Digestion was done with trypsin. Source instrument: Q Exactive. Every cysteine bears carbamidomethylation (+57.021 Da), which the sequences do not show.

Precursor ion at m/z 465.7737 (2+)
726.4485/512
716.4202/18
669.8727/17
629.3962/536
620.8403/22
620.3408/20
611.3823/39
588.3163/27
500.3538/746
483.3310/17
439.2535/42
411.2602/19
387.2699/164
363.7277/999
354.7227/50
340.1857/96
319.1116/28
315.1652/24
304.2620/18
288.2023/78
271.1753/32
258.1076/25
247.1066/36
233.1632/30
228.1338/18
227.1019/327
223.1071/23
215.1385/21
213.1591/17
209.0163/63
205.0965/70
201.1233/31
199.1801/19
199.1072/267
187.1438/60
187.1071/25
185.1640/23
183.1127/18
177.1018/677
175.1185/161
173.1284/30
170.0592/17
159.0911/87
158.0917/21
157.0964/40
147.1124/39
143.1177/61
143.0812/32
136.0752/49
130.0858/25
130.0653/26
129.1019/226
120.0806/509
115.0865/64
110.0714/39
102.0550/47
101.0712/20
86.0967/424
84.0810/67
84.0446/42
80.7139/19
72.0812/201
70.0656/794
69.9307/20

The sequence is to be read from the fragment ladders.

Precursor m/z = 465.7737, charge = 2+, neutral mass = 929.533 Da.

y ions in order from the C-terminus, measured from water plus a proton (19.018):
y1 175.1185: +156.1007 = R
y2 288.2023: +113.0838 = L/I
y3 387.2699: +99.0676 = V
y4 500.3538: +113.0839 = L/I
y5 629.3962: +129.0424 = E
y6 726.4485: +97.0523 = P
Mass difference, last y ion to MH+: 204.09 = a gap consistent with F + G

So far the sequence reads (204.09 Da)PELVLR, with masses in place of the unread parts. Leu and Ile weigh the same, so both are written L.

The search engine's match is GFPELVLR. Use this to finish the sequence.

Gap 204.09 -> GF (204.090)
Total: 929.533 Da calculated, 929.533 Da from the precursor.

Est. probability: 99%
Identified fragments:
y1 +R: 175.1185
y2 +L: 288.2023
y3 +V: 387.2699
y4 +L: 500.3538
y5 +E: 629.3962
y6 +P: 726.4485
y6^2: 363.7277
b2 +GF: 205.0965
y1-NH3: 158.0917
y2-NH3: 271.1753
y4-NH3: 483.3310
y5-H2O: 611.3823
y6-H2O^2: 354.7227
a2: 177.1018
int LV-CO: 185.1640
int PE-CO: 199.1072
int LV: 213.1591
int PE: 227.1019
int PEL: 340.1857
int PELV: 439.2535
P immonium: 70.0656
V immonium: 72.0812
E-H2O immonium: 84.0446
L/I immonium: 86.0967
E immonium: 102.0550
F immonium: 120.0806